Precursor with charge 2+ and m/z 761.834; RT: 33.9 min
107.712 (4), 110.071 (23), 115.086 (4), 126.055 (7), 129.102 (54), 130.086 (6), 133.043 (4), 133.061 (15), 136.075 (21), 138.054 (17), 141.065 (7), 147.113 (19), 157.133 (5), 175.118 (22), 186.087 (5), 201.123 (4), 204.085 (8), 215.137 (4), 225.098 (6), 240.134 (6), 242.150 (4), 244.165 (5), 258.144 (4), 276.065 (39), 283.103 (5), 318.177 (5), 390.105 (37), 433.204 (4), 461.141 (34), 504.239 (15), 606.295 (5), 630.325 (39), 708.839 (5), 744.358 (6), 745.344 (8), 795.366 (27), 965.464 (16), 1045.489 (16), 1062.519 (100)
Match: DC(cam)NAPGIYQADNGK (prob. 0.99)
Mods: carbamidomethylation on C2
Monoisotopic mass: 1521.6518 Da
Intensity explained: 71%
Bond coverage: 9 of 13
Precursor neutral mass: 1521.653 Da
Fragment matches:
129.102	y1-H2O
130.086	y1-NH3
133.043	immonium C(cam)
136.075	immonium Y
147.113	y1
186.087	internal NA
276.065	b2
318.177	y3
390.105	b3
433.204	y4
461.141	b4
504.239	y5
630.325	internal PGIYQA
795.366	y7
965.464	y9
1045.489	y10-NH3
1062.519	y10

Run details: Source organism: Nasonia vitripennis. The digestion used trypsin. Spectra from Q Exactive HF.